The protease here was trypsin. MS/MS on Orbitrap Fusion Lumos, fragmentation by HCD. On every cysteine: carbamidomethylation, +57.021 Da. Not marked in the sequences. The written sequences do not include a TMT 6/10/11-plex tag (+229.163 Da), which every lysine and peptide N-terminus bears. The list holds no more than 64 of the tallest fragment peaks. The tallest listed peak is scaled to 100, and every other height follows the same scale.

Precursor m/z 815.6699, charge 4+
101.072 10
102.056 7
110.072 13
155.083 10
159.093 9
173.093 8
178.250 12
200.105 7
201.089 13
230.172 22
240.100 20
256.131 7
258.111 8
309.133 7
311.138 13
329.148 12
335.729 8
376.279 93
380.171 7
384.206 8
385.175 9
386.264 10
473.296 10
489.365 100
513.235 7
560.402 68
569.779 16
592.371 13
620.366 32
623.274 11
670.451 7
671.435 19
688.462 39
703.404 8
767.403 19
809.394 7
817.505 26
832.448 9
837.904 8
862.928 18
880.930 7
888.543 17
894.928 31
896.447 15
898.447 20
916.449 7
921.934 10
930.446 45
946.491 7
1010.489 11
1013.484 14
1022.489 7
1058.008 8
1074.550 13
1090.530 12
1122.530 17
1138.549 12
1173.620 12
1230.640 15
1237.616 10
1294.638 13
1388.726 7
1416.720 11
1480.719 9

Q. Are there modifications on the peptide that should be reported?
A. Yes. To report: oxidation on M5.

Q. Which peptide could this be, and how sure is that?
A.
- GVSFM[Oxidation]ENQVGWHGNAPSAEQAEQALK [high]

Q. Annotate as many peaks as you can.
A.
101.07	Imm-Q
102.06	Imm-E
110.07	Imm-H
159.09	Imm-W
173.09	int AE-CO
200.11	int QA
201.09	int AE
230.17	intact tag
240.10	int EQ-H2O
256.13	int APS
258.11	int EQ
309.13	int HGN
311.14	int AEQ-H2O
329.15	int AEQ
376.28	y1
380.17	int HGNA
385.18	int PSAE
386.26	b2
473.30	b3
489.37	y2
513.24	int PSAEQ
560.40	y3
592.37	a4
620.37	b4
670.45	y4-H2O
671.44	y4-NH3
688.46	y4
703.40	b5-CH4SO
767.40	b5
809.39	b12^2+
817.51	y5
832.45	b6-CH4SO
837.90	b13^2+
888.54	y6
894.93	b14^2+
896.45	b6
921.93	b15-NH3^2+
930.45	b15^2+
946.49	b7-CH4SO
1010.49	b7
1013.48	b17-H2O^2+
1022.49	b17^2+
1058.01	b18^2+
1074.55	b8-CH4SO
1122.53	b19^2+
1138.55	b8
1173.62	b9-CH4SO
1230.64	b10-CH4SO
1237.62	b9
1294.64	b10
1416.72	b11-CH4SO
1480.72	b11

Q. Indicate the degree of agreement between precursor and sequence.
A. Computed m/z 815.6606, giving +11.4 ppm error.

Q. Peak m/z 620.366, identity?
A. m/z 620.366, ion b4, the first 4 residues (GVSF), charge 1+.

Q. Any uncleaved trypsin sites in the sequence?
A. Zero.